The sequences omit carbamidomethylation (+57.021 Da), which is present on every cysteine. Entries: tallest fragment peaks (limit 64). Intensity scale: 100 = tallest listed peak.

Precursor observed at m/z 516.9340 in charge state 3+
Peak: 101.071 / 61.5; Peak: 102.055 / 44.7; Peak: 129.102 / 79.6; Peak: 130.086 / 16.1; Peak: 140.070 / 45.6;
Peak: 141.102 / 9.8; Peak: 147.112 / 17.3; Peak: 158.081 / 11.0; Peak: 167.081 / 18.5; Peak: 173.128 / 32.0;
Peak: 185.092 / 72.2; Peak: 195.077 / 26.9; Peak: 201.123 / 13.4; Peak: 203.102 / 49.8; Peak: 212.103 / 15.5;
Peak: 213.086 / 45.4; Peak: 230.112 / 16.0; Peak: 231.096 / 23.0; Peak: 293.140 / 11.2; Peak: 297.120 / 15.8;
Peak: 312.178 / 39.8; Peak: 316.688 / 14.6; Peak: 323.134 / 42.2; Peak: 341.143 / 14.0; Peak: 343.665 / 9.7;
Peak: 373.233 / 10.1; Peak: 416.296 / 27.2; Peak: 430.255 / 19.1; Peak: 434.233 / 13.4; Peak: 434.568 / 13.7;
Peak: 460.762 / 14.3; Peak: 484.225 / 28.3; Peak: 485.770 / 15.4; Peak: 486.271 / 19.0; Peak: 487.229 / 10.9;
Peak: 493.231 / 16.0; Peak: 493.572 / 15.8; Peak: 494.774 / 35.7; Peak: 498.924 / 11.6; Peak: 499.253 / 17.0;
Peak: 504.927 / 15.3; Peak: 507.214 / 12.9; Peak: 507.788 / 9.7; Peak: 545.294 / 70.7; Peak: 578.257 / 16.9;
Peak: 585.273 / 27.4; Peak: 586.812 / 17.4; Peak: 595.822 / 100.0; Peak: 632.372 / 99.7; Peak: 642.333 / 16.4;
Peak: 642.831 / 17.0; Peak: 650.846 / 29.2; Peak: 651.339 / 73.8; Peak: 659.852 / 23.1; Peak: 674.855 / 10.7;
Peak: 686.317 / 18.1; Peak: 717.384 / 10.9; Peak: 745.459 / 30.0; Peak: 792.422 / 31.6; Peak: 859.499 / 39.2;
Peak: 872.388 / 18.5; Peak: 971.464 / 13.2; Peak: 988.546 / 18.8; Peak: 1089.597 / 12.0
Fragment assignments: 101.071 (Q immonium); 102.055 (a1); 129.102 (y1-H2O); 130.086 (y1-NH3); 147.112 (y1); 173.128 (int. LS-CO); 201.123 (int. LS); 203.102 (a2); 212.103 (int. TQ-H2O); 213.086 (b2-H2O); 230.112 (int. TQ); 231.096 (b2); 316.688 (y5^2+); 341.143 (b3-H2O); 373.233 (y6^2+); 416.296 (y3); 430.255 (y7^2+); 485.770 (y8-H2O^2+); 494.774 (y8^2+); 545.294 (y9^2+); 586.812 (y10-H2O^2+); 595.822 (y10^2+); 632.372 (y5); 650.846 (y11-H2O^2+); 651.339 (y11-NH3^2+); 659.852 (y11^2+); 745.459 (y6); 859.499 (y7); 988.546 (y8); 1089.597 (y9)
Candidates:
1) ETQTTENLSELRK	99%
Molecular formula: C63H109N19O26 | Mass error: +0.7 ppm | Share of listed intensity explained: 61% | Cleavages seen: 9 of 12 | Neutral mass: 1547.780 Da
Probably mixed in: APM(ox)YVVGETTGDHR, charge 3, m/z 516.91; its peaks: 312.178 (y2); 484.225 (y4); 585.273 (y5); 686.317 (y6); 872.388 (y8)

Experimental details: Protease: trypsin. Which instrument and fragmentation? Orbitrap Exploris 480 and HCD.